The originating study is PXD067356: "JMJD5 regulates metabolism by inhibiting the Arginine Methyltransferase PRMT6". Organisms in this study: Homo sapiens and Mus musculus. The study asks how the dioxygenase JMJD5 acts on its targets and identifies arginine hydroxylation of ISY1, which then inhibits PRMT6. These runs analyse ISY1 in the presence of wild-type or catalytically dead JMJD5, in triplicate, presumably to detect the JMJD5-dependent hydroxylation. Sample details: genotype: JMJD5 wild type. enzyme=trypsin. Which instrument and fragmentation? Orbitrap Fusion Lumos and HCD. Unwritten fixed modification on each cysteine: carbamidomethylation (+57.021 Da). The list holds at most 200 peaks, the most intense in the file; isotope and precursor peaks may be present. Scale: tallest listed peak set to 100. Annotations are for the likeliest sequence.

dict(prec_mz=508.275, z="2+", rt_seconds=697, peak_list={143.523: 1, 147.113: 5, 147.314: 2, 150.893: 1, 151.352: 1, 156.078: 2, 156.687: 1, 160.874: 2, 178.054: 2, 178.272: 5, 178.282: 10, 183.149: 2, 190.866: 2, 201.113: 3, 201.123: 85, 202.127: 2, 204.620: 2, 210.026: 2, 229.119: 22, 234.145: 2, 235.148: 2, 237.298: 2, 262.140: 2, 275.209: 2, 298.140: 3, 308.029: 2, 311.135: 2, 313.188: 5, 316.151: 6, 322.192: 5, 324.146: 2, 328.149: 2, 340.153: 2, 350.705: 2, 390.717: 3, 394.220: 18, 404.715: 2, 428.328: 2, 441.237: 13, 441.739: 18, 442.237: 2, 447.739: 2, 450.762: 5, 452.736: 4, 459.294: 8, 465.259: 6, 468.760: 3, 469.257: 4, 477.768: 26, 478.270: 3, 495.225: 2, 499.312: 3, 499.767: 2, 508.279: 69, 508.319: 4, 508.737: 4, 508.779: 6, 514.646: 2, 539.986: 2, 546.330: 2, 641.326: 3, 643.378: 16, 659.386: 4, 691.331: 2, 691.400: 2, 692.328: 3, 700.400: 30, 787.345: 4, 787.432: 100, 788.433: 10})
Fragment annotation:
- 147.113: y1 +K
- 275.209: y2 +K
- 459.294: y4 +PS
- 546.330: y5 +S
- 643.378: y6 +P
- 322.192: y6²⁺
- 700.400: y7 +G
- 350.705: y7²⁺
- 787.432: y8 +S
- 394.220: y8²⁺
- 450.762: y9²⁺ +I
- 229.119: b2 +DI
- 316.151: b3 +S
- 313.188: y6-H2O²⁺
- 298.140: b3-H2O
- 201.123: a2
- 499.767: p-NH3²⁺
- 508.279: p²⁺
- 202.127: a2 M+1
- 508.779: p²⁺ M+1
- 788.433: y8 M+1
Likeliest peptide: DISGPSPSKK
Posterior probability: 0.99
PTMs: none
Molecular formula: C43H74N12O16
Theoretical neutral mass: 1014.5346 Da
Share of listed intensity explained: 69%
Bonds covered: 8 of 9
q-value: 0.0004
Protein: Methylthioribulose-1-phosphate dehydratase (APIP, Q96GX9)
Protein's organism: Homo sapiens
Measured neutral mass: 1014.535 Da